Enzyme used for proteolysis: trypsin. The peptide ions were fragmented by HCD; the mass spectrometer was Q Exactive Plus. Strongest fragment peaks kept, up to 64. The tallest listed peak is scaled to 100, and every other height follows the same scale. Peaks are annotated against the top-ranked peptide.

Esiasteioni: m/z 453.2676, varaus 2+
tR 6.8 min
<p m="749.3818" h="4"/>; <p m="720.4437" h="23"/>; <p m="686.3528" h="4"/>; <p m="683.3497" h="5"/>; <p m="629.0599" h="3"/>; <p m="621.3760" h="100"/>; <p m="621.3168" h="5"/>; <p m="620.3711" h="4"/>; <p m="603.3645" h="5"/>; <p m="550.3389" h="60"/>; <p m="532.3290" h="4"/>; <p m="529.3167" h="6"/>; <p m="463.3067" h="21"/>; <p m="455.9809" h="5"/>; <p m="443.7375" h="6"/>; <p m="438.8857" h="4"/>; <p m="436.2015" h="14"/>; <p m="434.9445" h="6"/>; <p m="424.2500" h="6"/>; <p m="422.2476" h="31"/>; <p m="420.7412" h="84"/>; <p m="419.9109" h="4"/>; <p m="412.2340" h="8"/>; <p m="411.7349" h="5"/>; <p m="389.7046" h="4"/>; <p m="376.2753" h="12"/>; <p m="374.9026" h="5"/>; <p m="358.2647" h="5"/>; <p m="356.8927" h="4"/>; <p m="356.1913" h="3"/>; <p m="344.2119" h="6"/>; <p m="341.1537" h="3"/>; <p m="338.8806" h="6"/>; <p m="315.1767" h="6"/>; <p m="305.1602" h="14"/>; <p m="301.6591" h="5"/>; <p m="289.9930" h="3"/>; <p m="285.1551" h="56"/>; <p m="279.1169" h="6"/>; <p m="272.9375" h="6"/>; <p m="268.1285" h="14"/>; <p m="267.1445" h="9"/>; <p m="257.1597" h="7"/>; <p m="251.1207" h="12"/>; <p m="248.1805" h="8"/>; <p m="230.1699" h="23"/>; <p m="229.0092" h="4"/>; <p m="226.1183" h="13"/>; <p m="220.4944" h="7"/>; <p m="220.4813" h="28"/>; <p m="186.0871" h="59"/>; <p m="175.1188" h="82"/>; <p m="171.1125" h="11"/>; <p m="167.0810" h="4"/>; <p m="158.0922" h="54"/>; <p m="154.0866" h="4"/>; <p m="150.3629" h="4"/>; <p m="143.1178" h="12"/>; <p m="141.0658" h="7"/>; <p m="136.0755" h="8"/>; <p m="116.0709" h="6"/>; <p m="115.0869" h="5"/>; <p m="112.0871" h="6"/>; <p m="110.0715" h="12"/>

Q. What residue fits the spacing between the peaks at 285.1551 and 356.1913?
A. The residue mass of alanine (A) is 71.0371, which matches the gap of 71.0362.

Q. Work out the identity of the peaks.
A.
376.28  y1 +K(tmt)
463.31  y2 +S
550.34  y3 +S
621.38  y4 +A
720.44  y5 +V
186.09  b2 +NA
285.16  b3 +V
356.19  b4 +A
358.26  y1-H2O
532.33  y3-H2O
603.36  y4-H2O
267.14  b3-H2O
268.13  b3-NH3
158.09  a2
257.16  a3
143.12  int AV-CO
171.11  int AV
230.17  whole tag

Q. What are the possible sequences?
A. NAVASSK(tmt)
Chance of being right: 98%

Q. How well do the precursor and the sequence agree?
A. Error +2.8 ppm vs. calculated m/z 453.2663.

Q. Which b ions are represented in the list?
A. b2, b3 and b4.

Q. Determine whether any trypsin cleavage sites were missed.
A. No missed sites.

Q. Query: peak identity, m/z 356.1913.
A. The ion observed at m/z 356.1913 is b4. It represents the first 4 residues (NAVA), charge 1+.